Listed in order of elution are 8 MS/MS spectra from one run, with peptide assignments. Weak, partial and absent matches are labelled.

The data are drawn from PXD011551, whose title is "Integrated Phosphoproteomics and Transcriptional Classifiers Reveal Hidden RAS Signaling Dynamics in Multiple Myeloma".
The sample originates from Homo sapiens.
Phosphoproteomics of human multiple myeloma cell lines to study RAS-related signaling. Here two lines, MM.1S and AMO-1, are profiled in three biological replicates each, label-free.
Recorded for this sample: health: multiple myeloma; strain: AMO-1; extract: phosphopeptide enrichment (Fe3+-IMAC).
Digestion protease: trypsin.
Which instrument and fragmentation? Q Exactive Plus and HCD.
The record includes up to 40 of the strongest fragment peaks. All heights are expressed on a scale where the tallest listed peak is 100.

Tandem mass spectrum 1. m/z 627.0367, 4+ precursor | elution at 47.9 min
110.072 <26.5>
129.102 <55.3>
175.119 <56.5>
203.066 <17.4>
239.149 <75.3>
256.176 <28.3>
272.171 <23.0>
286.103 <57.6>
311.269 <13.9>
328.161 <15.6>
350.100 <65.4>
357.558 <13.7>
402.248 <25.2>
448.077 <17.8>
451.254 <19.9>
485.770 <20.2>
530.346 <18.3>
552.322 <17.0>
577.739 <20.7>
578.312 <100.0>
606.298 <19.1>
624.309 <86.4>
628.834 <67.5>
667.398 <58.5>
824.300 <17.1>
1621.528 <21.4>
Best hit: VRPS[+79.9663]SDLNNSTGQS[+79.9663]PHHKVQR via the M+1 peak
Confidence in the match: 0.50
Competing matches: VRPSS[+79.9663]DLNNSTGQS[+79.9663]PHHKVQR via the M+1 peak - 0.45
Protein: MAP/microtubule affinity-regulating kinase 3 (MARK3, P27448)
Species: Homo sapiens
Peak labels for the first candidate: 110.07 [H immonium], 175.12 [y1], 203.07 [int. SD], 239.15 [b2-NH3], 256.18 [b2], 402.25 [y3], 451.25 [y7++], 485.77 [y8-H3PO4++], 530.35 [y4], 578.31 [y10-H3PO4++], 624.31 [b6-H3PO4], 628.83 [y11-H3PO4++], 667.40 [y5]

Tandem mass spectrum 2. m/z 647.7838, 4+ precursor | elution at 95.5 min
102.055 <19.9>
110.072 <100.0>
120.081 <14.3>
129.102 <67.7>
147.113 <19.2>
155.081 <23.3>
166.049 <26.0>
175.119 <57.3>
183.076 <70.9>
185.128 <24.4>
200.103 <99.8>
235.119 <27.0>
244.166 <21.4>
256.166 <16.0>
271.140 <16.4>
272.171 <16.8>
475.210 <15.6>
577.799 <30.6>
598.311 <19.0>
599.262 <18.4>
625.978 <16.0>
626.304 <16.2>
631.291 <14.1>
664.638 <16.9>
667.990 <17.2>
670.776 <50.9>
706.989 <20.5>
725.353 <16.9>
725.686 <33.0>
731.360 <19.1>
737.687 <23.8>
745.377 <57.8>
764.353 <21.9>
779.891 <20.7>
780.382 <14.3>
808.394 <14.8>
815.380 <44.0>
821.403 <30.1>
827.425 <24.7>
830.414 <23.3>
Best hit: AQATGS[+79.9663]PHTS[+79.9663]PTHGGGRPMPMPVR via the M+1 peak
Confidence in the match: 0.80
Competing matches: AQAT[+79.9663]GSPHTS[+79.9663]PTHGGGRPMPMPVR via the M+1 peak - 0.05; none of these - 0.15
Protein: Dystrobrevin beta (DTNB, O60941)
Species: Homo sapiens
Peak labels for the first candidate: 110.07 [H immonium], 175.12 [y1], 183.08 [b2-NH3], 200.10 [b2], 235.12 [int. PH], 271.14 [b3], 577.80 [y11++], 664.64 [y18+++], 745.38 [y14++], 779.89 [y15-H3PO4++], 827.43 [y7], 830.41 [y16-H3PO4++]

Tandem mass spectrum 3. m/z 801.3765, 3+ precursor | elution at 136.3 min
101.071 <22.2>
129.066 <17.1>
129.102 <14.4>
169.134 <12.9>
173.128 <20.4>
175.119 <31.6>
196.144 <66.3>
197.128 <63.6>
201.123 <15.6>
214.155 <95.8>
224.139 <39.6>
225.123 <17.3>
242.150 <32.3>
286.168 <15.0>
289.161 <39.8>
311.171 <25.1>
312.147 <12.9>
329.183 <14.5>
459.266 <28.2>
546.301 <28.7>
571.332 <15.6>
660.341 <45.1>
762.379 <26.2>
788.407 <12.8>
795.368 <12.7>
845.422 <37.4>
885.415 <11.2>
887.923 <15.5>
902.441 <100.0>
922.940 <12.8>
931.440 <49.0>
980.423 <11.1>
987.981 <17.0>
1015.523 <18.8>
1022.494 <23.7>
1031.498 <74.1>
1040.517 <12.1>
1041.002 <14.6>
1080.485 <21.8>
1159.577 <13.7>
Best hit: QLSLSS[+79.9663]SRSSEGSLGGQNSGIGGR via the M+1 peak
Confidence in the match: 0.25
Competing matches: QLSLSSS[+79.9663]RSSEGSLGGQNSGIGGR via the M+1 peak - 0.25; QLSLSSSRSS[+79.9663]EGSLGGQNSGIGGR via the M+1 peak - 0.20; QLSLSSSRS[+79.9663]SEGSLGGQNSGIGGR via the M+1 peak - 0.20
Protein: LIM domain-containing protein 1 (LIMD1, Q9UGP4)
Species: Homo sapiens
Peak labels for the first candidate: 101.07 [a1], 173.13 [int. LS-CO], 175.12 [y1], 201.12 [int. LS], 214.16 [a2], 224.14 [b2-H2O], 225.12 [b2-NH3], 242.15 [b2], 289.16 [y3], 311.17 [b3-H2O], 329.18 [b3], 459.27 [y5], 546.30 [y6], 660.34 [y7], 788.41 [y8], 795.37 [prec-NH3+++], 845.42 [y9], 885.42 [y10-NH3], 887.92 [y19-H3PO4++], 902.44 [y10], 922.94 [b19-H3PO4++], 931.44 [y20-H3PO4++], 980.42 [y20++], 987.98 [y21-H3PO4++], 1015.52 [y11], 1031.50 [y22-H3PO4++], 1080.49 [y22++], 1159.58 [y13]

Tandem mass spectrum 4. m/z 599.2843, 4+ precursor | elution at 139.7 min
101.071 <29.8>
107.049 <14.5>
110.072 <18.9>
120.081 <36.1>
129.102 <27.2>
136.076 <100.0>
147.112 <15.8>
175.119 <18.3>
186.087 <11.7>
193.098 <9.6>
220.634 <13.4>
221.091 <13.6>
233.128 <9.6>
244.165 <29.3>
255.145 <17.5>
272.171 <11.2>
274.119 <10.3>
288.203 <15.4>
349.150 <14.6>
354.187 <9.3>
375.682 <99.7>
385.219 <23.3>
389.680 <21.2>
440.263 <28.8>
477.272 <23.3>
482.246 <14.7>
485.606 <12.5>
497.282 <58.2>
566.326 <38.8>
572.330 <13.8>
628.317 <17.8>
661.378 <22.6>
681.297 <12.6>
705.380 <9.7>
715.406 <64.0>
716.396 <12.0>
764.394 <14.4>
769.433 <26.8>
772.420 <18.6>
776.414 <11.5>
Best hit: RQS[+79.9663]AGPWPRPKGSLS[+79.9663]MGPAPR via the M+1 peak
Confidence in the match: 0.65
Competing matches: RQS[+79.9663]AGPWPRPKGS[+79.9663]LSMGPAPR via the M+1 peak - 0.25; none of these - 0.10
Protein: RAS protein activator like-3 (RASAL3, Q86YV0)
Species: Homo sapiens
Peak labels for the first candidate: 101.07 [Q immonium], 175.12 [y1], 220.63 [y4++], 255.15 [y2-NH3], 272.17 [y2], 354.19 [b3-H3PO4], 440.26 [y4], 482.25 [b5-H3PO4], 497.28 [y5], 628.32 [y6]

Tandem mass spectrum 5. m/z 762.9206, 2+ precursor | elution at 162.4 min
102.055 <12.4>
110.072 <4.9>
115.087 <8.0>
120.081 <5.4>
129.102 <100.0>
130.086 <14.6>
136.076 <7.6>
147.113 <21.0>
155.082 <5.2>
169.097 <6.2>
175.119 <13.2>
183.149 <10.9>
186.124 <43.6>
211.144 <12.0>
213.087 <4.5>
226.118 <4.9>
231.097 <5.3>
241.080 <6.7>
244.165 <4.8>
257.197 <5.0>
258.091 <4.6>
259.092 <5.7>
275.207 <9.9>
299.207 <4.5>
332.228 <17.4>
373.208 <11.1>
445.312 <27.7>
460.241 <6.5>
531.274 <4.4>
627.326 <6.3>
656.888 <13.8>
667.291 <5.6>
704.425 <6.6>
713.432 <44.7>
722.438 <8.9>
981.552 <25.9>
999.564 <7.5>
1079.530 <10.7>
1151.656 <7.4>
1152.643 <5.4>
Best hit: IPLVRS[+79.9663]FADIGKK via the M+1 peak
Confidence in the match: 0.95
PTMs: phosphorylation on S6
Formula: C67H115N18O20P
Order taken from the database: I1-P2, L3-D9
Peak labels: 120.08 [F immonium], 129.10 [y1-H2O], 130.09 [y1-NH3], 147.11 [y1], 183.15 [a2], 186.12 [int. GK], 211.14 [b2], 257.20 [y2-H2O], 275.21 [y2], 299.21 [int. IGK], 332.23 [y3], 445.31 [y4], 656.89 [y12-H3PO4++], 713.43 [prec-H3PO4++], 981.55 [b9-H3PO4], 1079.53 [b9], 1151.66 [b11-H3PO4]

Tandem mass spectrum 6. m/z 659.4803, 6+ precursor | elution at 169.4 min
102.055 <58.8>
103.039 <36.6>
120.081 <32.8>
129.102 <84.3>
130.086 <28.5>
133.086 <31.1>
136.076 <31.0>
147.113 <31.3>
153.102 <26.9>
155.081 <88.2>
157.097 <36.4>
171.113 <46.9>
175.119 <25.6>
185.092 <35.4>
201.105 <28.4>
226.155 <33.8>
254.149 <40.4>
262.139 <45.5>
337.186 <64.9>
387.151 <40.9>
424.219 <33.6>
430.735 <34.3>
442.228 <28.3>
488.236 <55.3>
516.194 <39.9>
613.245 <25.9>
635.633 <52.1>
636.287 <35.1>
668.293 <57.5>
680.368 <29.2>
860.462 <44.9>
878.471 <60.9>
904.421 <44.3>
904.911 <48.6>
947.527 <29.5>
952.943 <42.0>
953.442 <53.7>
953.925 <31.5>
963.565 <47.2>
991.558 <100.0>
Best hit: TPPRDLPTIPGVTSPSSDEPPMEASQSHLRNS[+79.9663]PEDK via the M+2 peak
Confidence in the match: 0.35
Competing matches: TPPRDLPTIPGVTSPSSDEPPMEAS[+79.9663]QSHLRNSPEDK via the M+2 peak - 0.10; TPPRDLPTIPGVTSPSSDEPPMEASQS[+79.9663]HLRNSPEDK via the M+2 peak - 0.10; none of these - 0.45
Peak labels for the first candidate: 102.06 [E immonium], 129.10 [y1-H2O], 130.09 [y1-NH3], 147.11 [y1], 171.11 [a2], 254.15 [int. PGV], 262.14 [y2], 387.15 [int. PSSD], 430.74 [b8-H2O++], 442.23 [int. PGVTS], 488.24 [y4], 516.19 [int. PSSDE], 613.25 [int. PSSDEP], 668.29 [y17+++], 680.37 [b6], 860.46 [b8-H2O], 878.47 [b8], 904.42 [y16-H3PO4++], 952.94 [y17-H3PO4++], 953.44 [y17-H3PO4++ isotope], 963.57 [a9], 991.56 [b9]

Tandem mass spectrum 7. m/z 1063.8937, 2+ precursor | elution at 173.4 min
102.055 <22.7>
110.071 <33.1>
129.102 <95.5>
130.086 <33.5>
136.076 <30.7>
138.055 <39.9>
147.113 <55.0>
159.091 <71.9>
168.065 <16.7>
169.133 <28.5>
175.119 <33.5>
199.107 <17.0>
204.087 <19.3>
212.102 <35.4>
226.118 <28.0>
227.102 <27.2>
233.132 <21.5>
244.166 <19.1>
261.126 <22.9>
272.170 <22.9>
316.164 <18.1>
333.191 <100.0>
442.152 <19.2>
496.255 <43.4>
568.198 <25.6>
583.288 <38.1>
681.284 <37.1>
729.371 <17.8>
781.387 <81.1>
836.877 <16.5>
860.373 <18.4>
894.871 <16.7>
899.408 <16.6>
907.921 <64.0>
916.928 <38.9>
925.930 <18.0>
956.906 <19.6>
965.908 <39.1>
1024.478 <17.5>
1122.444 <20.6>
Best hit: AAS[+79.9663]DDGS[+79.9663]LKSSS[+79.9663]PTSYWK
Confidence in the match: 0.55
Competing matches: AAS[+79.9663]DDGS[+79.9663]LKS[+79.9663]SSPTSYWK - 0.15; AAS[+79.9663]DDGS[+79.9663]LKSS[+79.9663]SPTSYWK - 0.10; none of these - 0.20
Protein: Unconventional myosin-XVIIIa (MYO18A, Q92614)
Species: Homo sapiens
Peak labels for the first candidate: 129.10 [y1-H2O], 130.09 [y1-NH3], 136.08 [Y immonium], 147.11 [y1], 159.09 [W immonium], 199.11 [int. PT], 212.10 [b3-H3PO4], 316.16 [y2-NH3], 333.19 [y2], 442.15 [b5-H3PO4], 496.26 [y3], 583.29 [y4], 781.39 [y6], 860.37 [y15-H3PO4++], 1024.48 [y9-H3PO4], 1122.44 [y9]

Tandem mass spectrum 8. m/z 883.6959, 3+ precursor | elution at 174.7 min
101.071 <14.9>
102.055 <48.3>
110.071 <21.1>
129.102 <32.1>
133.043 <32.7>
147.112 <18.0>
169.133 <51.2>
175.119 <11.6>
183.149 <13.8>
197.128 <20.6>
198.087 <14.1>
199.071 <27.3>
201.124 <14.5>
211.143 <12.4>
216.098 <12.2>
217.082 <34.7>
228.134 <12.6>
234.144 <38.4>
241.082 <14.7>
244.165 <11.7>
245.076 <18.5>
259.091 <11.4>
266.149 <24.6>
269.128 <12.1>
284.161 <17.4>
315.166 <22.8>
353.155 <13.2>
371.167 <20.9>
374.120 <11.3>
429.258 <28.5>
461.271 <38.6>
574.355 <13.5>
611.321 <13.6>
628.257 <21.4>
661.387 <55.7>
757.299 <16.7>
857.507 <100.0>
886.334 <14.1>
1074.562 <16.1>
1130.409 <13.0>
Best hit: SDIS[+79.9663]DQEEDEESEGC[+57.0215]PVSINLSK via the M+2 peak
Confidence in the match: 0.55
Competing matches: S[+79.9663]DISDQEEDEESEGC[+57.0215]PVSINLSK via the M+2 peak - 0.40
Protein: Pericentriolar material 1 protein (PCM1, Q15154)
Species: Homo sapiens
Peak labels for the first candidate: 101.07 [Q immonium], 102.06 [E immonium], 129.10 [y1-H2O], 133.04 [C(cam) immonium], 147.11 [y1], 234.14 [y2], 266.15 [int. PVS-H2O], 284.16 [int. PVS], 315.17 [int. SIN], 374.12 [int. EED], 429.26 [y8++], 461.27 [y4], 574.36 [y5], 628.26 [b6-H3PO4], 661.39 [y6], 757.30 [b7-H3PO4], 857.51 [y8], 886.33 [b8-H3PO4], 1074.56 [y10], 1130.41 [b10-H3PO4]